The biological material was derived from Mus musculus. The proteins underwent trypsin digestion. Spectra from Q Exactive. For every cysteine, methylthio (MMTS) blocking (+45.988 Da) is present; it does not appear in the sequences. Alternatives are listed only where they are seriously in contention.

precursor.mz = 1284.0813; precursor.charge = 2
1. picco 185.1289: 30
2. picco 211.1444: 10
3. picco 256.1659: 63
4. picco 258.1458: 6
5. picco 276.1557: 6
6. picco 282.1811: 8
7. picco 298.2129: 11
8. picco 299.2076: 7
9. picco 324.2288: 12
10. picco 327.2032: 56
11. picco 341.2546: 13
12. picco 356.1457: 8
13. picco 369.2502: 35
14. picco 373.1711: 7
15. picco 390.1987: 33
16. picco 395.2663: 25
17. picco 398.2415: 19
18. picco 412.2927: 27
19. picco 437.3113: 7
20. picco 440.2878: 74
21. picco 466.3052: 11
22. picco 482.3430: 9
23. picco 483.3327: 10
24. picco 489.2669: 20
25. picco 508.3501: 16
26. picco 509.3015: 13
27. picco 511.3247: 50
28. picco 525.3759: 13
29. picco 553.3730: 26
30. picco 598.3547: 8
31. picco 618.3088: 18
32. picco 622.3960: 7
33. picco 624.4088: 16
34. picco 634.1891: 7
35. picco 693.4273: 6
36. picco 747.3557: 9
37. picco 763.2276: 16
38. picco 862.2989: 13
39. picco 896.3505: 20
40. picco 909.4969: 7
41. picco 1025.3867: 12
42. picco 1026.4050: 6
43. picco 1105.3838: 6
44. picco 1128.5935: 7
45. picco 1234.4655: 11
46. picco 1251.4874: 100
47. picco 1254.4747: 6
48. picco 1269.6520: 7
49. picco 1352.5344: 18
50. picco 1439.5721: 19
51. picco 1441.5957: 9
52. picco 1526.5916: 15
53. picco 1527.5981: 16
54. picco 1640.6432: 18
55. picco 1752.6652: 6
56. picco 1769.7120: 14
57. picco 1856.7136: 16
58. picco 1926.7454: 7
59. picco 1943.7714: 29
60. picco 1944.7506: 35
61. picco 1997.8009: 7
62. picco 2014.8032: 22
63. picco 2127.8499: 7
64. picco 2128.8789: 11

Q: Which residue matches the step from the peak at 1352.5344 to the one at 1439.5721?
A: Spacing 87.0377 -> serine (S), residue mass 87.0320.

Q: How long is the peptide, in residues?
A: Residue count: 24.

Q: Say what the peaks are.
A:
m/z 185.1289: b2
m/z 256.1659: b3
m/z 258.1458: y2-H2O
m/z 276.1557: y2
m/z 298.2129: internal-LAL
m/z 327.2032: internal-AALA
m/z 341.2546: a4
m/z 356.1457: internal-PEE
m/z 369.2502: b4
m/z 373.1711: y3-NH3
m/z 390.1987: y3
m/z 412.2927: a5
m/z 440.2878: b5
m/z 489.2669: y4
m/z 525.3759: a6
m/z 553.3730: b6
m/z 618.3088: y5
m/z 624.4088: b7
m/z 634.1891: internal-PEECE
m/z 693.4273: b8-H2O
m/z 747.3557: y6
m/z 763.2276: internal-PEECEE
m/z 896.3505: y7
m/z 909.4969: b10-H2O
m/z 1025.3867: y8
m/z 1128.5935: b12
m/z 1234.4655: y10-NH3
m/z 1251.4874: y10
m/z 1352.5344: y11
m/z 1439.5721: y12
m/z 1526.5916: y13
m/z 1527.5981: y13+i
m/z 1640.6432: y14
m/z 1752.6652: y15-NH3
m/z 1856.7136: y16
m/z 1926.7454: y17-NH3
m/z 1943.7714: y17
m/z 2014.8032: y18
m/z 2127.8499: y19

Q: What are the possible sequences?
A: LAALALASSENSSTPEECEEVNEK (0.99)

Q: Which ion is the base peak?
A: At m/z 1251.4874: y10, corresponding to the last 10 residues (PEECEEVNEK), charge 1+.

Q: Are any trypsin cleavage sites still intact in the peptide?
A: No missed sites.